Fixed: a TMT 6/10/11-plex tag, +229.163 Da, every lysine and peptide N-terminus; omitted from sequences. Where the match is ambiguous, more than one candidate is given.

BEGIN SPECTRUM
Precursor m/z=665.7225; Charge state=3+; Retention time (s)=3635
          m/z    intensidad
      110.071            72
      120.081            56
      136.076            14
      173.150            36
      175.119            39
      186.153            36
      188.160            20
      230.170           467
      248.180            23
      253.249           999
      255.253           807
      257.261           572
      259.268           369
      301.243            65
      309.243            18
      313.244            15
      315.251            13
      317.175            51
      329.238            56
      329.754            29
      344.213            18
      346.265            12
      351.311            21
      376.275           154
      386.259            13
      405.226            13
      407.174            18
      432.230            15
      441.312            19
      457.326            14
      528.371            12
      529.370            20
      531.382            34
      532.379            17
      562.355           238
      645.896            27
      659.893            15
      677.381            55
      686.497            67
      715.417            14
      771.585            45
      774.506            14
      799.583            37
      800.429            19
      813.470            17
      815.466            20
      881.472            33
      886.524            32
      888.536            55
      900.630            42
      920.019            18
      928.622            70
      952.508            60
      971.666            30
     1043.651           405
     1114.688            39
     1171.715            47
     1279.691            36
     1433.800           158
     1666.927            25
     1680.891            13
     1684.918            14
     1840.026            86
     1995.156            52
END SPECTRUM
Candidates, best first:
1. VKLEDAGFDWK, 99%
Elemental formula: C85[13C]12H150N17[15N]3O24 | Calculated monoisotopic mass: 1994.1445 Da | Mass error: +0.6 ppm | Observed mass: 1994.146 Da | Order taken from the database: none
Peaks accounted for: {"376.28": "y1", "562.36": "y2", "677.38": "y3", "881.47": "y5", "952.51": "y6", "1666.93": "y10", "329.24": "b1", "686.50": "b2", "799.58": "b3", "928.62": "b4", "1043.65": "b5", "1114.69": "b6", "1171.72": "b7", "659.89": "b8^2", "1433.80": "b9", "432.23": "y5-H2O^2", "301.24": "a1", "771.59": "a3", "900.63": "a4", "1995.16": "precursor", "715.42": "internal-KLED", "120.08": "F immonium", "230.17": "tag ion"}

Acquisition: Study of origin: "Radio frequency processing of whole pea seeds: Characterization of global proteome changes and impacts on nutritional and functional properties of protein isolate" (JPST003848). The sample was prepared from Lathyrus oleraceus subsp. oleraceus. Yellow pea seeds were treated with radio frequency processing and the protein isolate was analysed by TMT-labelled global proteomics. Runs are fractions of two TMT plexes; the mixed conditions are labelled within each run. Conditions of this sample: material: seed protein isolate. enzyme=trypsin. What were the spectra measured on? Q Exactive.